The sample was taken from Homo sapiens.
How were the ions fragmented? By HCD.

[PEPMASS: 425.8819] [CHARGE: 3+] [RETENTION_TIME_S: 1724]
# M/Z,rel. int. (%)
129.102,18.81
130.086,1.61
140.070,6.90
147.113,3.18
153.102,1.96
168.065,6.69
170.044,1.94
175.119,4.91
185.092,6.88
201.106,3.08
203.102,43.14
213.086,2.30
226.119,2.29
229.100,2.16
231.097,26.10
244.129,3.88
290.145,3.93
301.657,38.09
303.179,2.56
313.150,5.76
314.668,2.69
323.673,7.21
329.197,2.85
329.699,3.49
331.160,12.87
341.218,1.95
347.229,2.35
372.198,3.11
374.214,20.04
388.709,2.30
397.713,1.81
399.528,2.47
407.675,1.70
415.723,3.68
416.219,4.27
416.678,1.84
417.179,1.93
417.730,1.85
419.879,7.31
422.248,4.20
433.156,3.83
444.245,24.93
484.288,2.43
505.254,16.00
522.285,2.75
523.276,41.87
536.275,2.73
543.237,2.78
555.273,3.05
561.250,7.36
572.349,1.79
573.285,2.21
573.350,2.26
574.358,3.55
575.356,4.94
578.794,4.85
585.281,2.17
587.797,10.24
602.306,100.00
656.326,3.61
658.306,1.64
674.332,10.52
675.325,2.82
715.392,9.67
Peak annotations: y1 +R 175.119, y2 +Q 303.179, y3 +A 374.214, y4 +M 505.254, y5 +P 602.306, y5^2 301.657, y6 +I 715.392, y7^2 +K 422.248, y9^2 +SD 523.276, y10^2 +E 587.797, b2 +TE 231.097, b4 +SD 433.156, b5 +K 561.250, b6 +I 674.332, y5-17 585.281, y10-18^2 578.794, b2-18 213.086, b5-18 543.237, b6-18 656.326, a2 203.102, precursor-18^3 419.879, PM-28 internal 201.106, PM internal 229.100, DK internal 244.129, SDK-18 internal 313.150, SDK internal 331.160, SDKI internal 444.245
First choice: TESDKIPMAQR
Probability: 99%
Modifications: none | Precursor mass error: -3.9 ppm | From protein: C-Jun-amino-terminal kinase-interacting protein 3 (MAPK8IP3, Q9UPT6) | Protein positions: 510-520 | Measured neutral mass: 1274.624 Da | Residues the ladder does not order: S3-D4